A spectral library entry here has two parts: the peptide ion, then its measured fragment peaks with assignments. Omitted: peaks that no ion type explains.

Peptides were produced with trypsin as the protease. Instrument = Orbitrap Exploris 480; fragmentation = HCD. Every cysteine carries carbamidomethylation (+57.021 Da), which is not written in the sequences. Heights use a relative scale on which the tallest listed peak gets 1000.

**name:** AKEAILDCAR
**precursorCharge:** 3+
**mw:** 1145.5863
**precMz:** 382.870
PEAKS
102.055	135 <imm(E)>
175.119	333 <y1>
200.139	94 <b2>
246.156	141 <y2>
400.220	268 <b4>
406.186	446 <y3>
521.212	1000 <y4>
634.297	353 <y5>
//
Confidence in the match: 99%